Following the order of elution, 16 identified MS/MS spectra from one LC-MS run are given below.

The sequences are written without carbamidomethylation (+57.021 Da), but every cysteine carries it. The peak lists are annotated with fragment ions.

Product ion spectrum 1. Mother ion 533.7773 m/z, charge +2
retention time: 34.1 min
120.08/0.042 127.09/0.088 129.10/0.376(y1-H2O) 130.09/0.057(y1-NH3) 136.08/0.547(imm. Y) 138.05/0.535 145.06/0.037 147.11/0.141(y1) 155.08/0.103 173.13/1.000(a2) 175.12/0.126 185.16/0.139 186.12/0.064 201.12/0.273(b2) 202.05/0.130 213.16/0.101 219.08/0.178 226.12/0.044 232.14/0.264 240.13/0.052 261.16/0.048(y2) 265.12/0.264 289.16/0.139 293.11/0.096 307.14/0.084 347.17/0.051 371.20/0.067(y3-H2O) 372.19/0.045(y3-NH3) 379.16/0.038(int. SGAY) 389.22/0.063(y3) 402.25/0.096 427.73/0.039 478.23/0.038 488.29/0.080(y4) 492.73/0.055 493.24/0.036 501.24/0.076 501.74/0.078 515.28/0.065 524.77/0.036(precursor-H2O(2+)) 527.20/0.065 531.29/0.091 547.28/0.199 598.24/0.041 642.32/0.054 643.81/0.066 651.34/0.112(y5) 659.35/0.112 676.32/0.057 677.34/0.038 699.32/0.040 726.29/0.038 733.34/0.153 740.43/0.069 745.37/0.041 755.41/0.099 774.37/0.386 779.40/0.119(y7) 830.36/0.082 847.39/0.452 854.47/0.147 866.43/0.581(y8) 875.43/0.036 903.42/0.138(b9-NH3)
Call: SISGAYVQNK
Confidence: 99%
Formula: C46H75N13O16 | Monoisotopic mass: 1065.5455 Da | Error: -5.1 ppm
Likely interfering peptide: AM(+15.99)NGESLDGR (2+), giving y1 175.12, b2 219.08, y2 232.14, y3 347.17, y5 547.28, y6 676.32, y7 733.34, y8 847.39

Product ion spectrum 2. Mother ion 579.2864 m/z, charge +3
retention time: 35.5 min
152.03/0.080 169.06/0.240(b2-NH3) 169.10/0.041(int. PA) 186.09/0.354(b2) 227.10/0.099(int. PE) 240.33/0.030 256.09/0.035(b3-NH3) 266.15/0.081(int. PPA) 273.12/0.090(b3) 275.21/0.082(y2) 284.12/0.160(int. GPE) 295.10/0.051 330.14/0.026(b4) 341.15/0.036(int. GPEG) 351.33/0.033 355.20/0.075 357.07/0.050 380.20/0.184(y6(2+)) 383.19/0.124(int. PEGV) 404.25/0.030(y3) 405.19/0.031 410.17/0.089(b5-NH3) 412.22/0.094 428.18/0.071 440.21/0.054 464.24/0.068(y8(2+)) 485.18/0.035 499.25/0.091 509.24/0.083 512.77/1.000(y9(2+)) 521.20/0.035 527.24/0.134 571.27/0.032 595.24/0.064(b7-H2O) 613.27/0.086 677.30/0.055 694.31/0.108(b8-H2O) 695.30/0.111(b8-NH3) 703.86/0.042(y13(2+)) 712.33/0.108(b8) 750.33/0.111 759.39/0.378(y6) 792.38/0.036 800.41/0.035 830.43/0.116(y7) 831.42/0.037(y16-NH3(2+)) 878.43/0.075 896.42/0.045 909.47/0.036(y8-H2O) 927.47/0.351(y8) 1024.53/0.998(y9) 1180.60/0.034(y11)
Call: GQSGPEGVPPAPEEEKK
Confidence: 99%
Formula: C74H118N20O28 | Monoisotopic mass: 1734.8424 Da | Error: -2.9 ppm

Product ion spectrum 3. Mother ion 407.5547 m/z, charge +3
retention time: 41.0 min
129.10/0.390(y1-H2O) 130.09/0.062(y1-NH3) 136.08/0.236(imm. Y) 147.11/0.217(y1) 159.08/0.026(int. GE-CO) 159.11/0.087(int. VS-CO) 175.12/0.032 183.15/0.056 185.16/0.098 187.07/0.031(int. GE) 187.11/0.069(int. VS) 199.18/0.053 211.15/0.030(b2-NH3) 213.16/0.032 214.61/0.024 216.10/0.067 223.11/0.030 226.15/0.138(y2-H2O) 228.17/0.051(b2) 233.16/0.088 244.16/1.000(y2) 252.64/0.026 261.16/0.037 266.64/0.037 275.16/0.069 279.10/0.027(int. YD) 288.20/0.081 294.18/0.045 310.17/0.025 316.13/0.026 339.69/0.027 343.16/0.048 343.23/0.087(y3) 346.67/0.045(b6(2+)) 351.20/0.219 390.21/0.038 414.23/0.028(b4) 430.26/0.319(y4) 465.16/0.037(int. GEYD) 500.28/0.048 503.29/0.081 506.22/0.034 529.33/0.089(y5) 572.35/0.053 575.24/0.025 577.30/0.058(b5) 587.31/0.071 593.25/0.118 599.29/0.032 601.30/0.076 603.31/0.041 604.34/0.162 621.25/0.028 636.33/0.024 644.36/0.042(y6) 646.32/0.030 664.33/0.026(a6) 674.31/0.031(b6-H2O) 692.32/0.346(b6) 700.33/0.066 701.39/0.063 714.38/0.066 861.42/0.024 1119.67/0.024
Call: VKGEYDVSVPK
Confidence: 99%
Formula: C55H89N13O18 | Monoisotopic mass: 1219.6449 Da | Error: -2.1 ppm

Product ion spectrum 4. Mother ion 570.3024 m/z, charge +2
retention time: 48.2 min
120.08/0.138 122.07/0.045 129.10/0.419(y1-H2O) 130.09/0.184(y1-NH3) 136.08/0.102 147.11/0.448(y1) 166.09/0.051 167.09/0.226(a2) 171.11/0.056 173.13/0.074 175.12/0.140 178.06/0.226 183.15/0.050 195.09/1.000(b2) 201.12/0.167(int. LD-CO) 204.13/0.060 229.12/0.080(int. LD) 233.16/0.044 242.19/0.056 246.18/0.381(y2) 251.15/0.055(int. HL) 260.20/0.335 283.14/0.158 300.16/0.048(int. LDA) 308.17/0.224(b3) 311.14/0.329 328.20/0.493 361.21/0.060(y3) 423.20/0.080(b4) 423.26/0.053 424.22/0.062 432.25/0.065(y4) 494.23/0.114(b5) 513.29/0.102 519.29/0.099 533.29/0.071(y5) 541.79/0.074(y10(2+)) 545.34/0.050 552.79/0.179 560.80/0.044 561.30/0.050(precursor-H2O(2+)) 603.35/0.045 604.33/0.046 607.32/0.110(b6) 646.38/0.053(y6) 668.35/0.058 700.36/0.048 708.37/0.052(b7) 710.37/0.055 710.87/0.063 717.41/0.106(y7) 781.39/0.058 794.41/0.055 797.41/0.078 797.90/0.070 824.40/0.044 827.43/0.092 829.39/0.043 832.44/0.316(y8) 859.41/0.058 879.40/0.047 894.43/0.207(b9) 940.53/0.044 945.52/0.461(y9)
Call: GHLDALTADVK
Confidence: 99%
Formula: C49H82N14O17 | Monoisotopic mass: 1138.5982 Da | Error: -7.0 ppm

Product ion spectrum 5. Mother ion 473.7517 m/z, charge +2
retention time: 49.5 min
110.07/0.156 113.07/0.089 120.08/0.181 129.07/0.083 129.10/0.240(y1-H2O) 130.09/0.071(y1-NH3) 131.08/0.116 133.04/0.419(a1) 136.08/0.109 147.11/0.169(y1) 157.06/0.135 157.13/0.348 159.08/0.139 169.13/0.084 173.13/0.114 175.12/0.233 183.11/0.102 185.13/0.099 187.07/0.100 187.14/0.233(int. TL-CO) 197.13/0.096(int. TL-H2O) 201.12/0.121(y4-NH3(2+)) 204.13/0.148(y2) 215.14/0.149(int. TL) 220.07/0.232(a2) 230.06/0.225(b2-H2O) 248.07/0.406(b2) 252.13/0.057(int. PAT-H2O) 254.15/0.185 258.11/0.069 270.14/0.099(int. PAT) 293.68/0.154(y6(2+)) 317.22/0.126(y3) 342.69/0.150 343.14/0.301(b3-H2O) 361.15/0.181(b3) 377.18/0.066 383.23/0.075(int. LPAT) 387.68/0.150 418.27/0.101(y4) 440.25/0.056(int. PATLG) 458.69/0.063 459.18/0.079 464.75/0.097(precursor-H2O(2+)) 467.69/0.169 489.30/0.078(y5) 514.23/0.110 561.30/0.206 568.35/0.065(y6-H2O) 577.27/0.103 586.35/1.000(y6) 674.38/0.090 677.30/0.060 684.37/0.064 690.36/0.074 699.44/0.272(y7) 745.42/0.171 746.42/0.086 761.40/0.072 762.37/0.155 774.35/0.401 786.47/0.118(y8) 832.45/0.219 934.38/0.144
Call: CSLPATLGK
Confidence: 99%
Formula: C40H71N11O13S | Monoisotopic mass: 945.4954 Da | Error: -6.9 ppm
Likely interfering peptide: GTLTLCPYHSDR (3+), giving b2 159.08, y1 175.12, y3 377.18, y4 514.23, y5 677.30, y6 774.35, y7 934.38

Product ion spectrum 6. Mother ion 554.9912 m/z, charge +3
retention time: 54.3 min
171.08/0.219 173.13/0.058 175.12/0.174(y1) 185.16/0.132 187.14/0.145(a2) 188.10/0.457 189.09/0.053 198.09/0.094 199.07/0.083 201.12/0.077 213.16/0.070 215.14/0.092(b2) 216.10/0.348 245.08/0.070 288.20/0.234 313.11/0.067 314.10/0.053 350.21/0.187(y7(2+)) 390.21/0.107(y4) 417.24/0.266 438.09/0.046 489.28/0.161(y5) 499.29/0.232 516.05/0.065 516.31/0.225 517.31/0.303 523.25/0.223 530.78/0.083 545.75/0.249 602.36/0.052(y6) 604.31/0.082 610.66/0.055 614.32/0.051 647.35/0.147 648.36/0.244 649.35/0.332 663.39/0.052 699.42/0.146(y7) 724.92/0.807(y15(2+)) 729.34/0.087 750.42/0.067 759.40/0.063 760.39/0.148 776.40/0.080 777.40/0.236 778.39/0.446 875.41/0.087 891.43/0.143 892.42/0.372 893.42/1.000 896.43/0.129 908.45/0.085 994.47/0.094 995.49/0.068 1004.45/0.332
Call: LTPVRPAAASPIVSGAR
Confidence: 90%
Formula: C73H127N23O21 | Monoisotopic mass: 1661.9577 Da | Error: -3.6 ppm
Likely interfering peptide: NTDEMVELR (2+), giving b2 216.10, y2 288.20, y3 417.24, y4 516.31, y5 647.35, y6 776.40

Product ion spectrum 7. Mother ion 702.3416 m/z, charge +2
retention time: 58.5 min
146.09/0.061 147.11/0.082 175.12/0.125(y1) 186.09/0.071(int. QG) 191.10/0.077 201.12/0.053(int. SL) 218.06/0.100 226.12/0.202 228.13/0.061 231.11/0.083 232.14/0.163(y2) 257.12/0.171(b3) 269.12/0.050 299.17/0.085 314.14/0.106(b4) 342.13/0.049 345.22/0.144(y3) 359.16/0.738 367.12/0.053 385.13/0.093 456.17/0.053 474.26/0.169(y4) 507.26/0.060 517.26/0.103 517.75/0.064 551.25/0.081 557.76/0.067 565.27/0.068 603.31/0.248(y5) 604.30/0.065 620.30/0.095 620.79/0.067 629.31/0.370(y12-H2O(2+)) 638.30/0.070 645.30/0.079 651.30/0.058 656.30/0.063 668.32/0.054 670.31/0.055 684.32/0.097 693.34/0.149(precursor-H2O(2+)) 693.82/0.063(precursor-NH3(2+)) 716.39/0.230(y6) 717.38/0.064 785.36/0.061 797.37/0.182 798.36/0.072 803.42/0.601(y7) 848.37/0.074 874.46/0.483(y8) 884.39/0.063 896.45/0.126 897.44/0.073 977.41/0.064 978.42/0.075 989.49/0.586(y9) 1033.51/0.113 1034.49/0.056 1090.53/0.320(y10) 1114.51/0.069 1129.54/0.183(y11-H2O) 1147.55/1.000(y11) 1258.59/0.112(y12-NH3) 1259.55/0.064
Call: GAQGTDASLEELGR
Confidence: 99%
Formula: C56H94N18O24 | Monoisotopic mass: 1402.6688 Da | Error: -0.1 ppm

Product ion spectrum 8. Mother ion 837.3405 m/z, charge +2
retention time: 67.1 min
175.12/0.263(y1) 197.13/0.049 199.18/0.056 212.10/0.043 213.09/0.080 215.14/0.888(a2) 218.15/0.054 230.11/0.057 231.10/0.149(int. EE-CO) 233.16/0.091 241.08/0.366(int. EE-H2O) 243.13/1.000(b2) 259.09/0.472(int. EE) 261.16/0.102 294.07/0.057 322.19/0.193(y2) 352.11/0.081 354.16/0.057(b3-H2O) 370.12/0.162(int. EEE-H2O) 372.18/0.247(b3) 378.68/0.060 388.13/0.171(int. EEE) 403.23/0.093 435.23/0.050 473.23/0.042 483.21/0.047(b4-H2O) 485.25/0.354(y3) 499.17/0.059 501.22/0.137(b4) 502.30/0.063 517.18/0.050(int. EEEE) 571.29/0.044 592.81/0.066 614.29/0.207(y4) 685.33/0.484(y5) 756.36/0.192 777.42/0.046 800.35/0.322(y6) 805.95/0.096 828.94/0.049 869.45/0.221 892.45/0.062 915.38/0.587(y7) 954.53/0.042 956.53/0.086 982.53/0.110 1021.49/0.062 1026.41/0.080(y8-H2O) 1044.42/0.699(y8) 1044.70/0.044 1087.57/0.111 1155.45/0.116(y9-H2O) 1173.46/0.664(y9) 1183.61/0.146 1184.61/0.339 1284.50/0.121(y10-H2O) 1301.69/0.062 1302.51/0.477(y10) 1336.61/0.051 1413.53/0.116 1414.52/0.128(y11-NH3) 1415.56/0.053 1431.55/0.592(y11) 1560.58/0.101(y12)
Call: LEEEEEDDAEYFR
Confidence: 99%
Formula: C71H100N16O31 | Monoisotopic mass: 1672.6740 Da | Error: -4.5 ppm

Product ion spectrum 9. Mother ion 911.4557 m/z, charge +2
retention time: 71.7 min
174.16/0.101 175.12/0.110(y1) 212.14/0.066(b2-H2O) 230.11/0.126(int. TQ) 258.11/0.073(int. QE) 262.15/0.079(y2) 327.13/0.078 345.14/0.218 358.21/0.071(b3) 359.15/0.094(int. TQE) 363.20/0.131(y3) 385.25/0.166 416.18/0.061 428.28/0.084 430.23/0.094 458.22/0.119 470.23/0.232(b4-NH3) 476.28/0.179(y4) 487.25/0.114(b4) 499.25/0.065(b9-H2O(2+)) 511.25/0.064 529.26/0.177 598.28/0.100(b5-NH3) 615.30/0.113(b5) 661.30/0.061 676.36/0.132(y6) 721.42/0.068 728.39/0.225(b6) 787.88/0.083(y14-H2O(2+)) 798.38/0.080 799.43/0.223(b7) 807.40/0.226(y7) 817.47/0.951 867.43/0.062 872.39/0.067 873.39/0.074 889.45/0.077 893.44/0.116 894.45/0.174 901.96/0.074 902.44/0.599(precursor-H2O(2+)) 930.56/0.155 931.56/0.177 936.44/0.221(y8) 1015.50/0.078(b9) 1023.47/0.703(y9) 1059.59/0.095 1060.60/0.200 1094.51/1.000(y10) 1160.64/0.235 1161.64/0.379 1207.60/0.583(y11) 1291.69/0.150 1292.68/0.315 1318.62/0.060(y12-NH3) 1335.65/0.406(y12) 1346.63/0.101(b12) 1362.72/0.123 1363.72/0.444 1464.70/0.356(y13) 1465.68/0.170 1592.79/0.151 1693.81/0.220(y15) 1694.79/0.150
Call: KTQEQLASEMAELTSR
Confidence: 99%
Formula: C74H128N22O29S | Monoisotopic mass: 1820.8938 Da | Error: +1.7 ppm

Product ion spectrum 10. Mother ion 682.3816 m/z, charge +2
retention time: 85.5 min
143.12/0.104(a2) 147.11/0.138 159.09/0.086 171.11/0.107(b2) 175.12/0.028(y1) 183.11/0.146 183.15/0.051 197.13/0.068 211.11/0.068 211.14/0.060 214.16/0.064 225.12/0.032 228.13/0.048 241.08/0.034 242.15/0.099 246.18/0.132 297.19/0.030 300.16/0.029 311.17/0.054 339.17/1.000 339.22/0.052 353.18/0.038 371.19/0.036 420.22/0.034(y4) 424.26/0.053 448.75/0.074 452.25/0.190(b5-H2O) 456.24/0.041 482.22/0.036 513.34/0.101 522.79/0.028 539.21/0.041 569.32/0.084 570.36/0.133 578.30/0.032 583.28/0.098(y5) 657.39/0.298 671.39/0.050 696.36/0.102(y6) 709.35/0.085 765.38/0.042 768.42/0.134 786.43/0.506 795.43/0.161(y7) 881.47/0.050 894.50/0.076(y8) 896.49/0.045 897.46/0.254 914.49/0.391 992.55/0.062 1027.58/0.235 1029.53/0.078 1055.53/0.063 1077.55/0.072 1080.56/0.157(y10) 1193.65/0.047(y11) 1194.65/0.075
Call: AVLGEVVLYSGTR
Confidence: 99%
Formula: C61H102N16O19 | Monoisotopic mass: 1362.7507 Da | Error: -1.5 ppm

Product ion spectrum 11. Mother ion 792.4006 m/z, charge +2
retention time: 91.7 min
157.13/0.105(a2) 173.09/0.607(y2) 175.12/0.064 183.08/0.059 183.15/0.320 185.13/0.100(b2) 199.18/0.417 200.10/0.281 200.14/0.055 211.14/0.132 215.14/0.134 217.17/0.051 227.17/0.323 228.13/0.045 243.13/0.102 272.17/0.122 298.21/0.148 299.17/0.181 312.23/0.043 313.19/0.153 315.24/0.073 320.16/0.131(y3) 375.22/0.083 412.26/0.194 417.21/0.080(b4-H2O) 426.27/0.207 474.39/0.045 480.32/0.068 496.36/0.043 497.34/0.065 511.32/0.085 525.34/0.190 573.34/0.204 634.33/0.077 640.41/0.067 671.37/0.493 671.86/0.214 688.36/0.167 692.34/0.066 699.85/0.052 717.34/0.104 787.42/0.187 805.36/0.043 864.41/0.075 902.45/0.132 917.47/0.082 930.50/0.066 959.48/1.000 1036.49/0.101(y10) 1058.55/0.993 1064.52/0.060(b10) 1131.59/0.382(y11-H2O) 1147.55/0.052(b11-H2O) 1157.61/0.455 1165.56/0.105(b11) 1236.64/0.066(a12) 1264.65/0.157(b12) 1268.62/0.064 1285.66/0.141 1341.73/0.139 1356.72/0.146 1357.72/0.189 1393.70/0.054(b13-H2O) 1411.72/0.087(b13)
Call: ALYSLGSKEDTVFGP
Confidence: 90%
Formula: C72H110N16O24 | Monoisotopic mass: 1582.7879 Da | Error: -0.8 ppm
Likely interfering peptide: ILAQVVGDVDTSLPR (2+), giving y1 175.12, b2 227.17, y2 272.17, b3 298.21, b4 426.27, b5 525.34, y5 573.34, y6 688.36, y8 902.45, y9 959.48, y10 1058.55, y11 1157.61, y13 1356.72

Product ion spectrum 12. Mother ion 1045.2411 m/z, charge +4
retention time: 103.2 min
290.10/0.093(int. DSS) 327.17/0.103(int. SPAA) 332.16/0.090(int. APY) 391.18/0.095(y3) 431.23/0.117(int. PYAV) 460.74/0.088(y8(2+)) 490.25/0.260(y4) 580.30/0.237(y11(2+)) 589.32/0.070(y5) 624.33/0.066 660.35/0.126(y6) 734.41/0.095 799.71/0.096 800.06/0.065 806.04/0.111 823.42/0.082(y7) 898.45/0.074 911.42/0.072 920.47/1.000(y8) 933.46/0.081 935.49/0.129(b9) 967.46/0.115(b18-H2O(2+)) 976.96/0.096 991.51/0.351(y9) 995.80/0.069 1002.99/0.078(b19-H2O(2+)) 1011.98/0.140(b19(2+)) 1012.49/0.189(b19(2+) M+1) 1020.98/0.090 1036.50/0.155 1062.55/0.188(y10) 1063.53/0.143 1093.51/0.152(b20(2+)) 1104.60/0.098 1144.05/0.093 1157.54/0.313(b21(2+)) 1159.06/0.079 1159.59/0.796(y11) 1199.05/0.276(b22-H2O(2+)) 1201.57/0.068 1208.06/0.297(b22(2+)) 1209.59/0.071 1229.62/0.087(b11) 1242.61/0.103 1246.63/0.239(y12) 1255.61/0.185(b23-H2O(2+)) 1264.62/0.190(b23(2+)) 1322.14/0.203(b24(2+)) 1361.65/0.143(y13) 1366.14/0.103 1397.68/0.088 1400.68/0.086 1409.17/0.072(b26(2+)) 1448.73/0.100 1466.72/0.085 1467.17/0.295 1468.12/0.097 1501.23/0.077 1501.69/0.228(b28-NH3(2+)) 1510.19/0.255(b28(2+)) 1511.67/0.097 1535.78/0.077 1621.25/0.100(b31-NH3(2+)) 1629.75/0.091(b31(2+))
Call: GGELPLRPDFFGPSQEHSAYQTIDSSDSPAAPYAVVEDK
Confidence: 99%
Formula: C185H273N47O64 | Monoisotopic mass: 4176.9552 Da | Error: -4.8 ppm

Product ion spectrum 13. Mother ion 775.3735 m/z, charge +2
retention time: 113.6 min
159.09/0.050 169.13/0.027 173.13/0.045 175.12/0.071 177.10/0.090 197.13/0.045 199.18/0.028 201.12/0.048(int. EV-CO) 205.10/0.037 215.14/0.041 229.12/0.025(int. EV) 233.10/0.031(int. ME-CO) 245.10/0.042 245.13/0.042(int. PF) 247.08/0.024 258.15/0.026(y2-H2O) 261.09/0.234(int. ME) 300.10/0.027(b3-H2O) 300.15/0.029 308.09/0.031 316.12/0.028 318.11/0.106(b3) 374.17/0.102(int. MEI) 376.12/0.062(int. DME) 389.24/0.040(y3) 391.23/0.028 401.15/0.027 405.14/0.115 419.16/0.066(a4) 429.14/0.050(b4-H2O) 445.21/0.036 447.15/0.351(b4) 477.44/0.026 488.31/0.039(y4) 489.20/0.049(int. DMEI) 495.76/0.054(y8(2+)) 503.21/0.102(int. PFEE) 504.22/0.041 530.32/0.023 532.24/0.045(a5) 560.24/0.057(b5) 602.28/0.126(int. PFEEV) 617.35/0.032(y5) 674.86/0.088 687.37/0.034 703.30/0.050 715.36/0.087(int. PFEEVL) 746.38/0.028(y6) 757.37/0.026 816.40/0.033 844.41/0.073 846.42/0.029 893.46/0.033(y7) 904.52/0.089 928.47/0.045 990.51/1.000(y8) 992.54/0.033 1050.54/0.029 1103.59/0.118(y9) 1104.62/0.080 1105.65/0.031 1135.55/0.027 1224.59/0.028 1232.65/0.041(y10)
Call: ADMEIPFEEVLEK
Confidence: 99%
Formula: C69H108N14O24S | Monoisotopic mass: 1548.7382 Da | Error: -3.7 ppm

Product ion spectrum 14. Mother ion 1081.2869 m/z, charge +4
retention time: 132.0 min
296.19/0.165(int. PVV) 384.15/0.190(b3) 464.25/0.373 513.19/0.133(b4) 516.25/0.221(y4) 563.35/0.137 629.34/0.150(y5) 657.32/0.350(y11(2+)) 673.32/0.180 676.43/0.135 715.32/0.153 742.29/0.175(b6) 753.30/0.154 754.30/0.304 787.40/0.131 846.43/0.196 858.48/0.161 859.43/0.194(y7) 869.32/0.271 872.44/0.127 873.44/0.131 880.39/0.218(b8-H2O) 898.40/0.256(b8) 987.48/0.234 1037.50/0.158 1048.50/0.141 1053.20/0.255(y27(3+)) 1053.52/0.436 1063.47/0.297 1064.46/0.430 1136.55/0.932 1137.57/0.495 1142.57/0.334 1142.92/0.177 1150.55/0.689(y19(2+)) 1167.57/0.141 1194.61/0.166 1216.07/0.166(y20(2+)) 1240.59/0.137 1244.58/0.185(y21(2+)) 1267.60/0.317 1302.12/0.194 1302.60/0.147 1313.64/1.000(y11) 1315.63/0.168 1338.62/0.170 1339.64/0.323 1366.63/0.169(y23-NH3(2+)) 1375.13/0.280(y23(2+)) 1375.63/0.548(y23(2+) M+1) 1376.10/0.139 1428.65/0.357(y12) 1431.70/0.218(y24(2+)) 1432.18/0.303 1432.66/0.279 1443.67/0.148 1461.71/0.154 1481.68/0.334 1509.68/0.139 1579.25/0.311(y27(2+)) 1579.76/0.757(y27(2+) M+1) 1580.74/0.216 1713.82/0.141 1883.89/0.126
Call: GYYEQTGVGPLPVVLFNGMPFEKEQLDPDELETITMHK
Confidence: 90%
Formula: C196H297N45O61S2 | Monoisotopic mass: 4321.0963 Da | Error: +5.1 ppm

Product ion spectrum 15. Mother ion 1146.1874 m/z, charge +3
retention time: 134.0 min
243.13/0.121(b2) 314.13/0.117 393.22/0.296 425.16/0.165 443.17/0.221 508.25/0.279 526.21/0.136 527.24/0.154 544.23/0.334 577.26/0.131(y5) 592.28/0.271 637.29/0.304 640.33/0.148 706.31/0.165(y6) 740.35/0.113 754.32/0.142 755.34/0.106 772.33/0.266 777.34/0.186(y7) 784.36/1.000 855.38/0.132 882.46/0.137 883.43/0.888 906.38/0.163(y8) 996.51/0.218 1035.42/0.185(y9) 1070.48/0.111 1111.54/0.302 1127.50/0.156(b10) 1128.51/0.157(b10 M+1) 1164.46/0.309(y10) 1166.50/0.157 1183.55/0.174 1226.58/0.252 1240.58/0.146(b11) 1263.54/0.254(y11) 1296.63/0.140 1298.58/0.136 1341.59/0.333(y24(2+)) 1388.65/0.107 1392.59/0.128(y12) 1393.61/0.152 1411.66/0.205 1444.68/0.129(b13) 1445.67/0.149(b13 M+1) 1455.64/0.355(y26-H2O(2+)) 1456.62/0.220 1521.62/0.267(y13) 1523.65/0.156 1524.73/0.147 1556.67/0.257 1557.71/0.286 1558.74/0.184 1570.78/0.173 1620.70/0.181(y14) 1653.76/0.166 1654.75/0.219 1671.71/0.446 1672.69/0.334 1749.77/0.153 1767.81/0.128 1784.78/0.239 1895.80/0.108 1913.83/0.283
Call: LEHEVFDAGELFGIMQVEEVEEEAEDEASR
Confidence: 90%
Formula: C147H222N36O57S | Monoisotopic mass: 3435.5300 Da | Error: +3.0 ppm

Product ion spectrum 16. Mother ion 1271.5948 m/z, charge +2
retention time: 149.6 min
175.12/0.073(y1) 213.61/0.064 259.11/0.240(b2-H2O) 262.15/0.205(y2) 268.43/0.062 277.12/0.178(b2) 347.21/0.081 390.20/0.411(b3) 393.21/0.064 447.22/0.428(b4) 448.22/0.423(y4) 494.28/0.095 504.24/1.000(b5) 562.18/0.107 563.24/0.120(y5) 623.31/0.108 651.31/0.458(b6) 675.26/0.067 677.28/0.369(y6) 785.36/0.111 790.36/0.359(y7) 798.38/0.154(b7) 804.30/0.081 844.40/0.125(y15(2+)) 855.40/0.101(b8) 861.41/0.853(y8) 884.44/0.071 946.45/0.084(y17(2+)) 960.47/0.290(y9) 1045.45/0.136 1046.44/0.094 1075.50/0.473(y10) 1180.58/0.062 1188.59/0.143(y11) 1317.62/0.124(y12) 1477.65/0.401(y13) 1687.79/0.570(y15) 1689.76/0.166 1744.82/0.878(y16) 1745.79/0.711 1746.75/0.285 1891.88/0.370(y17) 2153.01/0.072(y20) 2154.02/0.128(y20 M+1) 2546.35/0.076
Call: (+42.01)-SFLGGFFGPICEIDVALNDGESR
Confidence: 99%
Formula: C113H168N28O37S | Monoisotopic mass: 2541.1846 Da | Error: -3.8 ppm

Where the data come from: The sample was obtained from Cricetulus griseus. Experimental condition: strain: CHO-K1 (monoclonal antibody producing); material: cells; medium: SFM-II; treatment: temperature shift to 31 °C. The digest was prepared with trypsin. The mass spectrometer used was Orbitrap Eclipse, with HCD as the fragmentation method.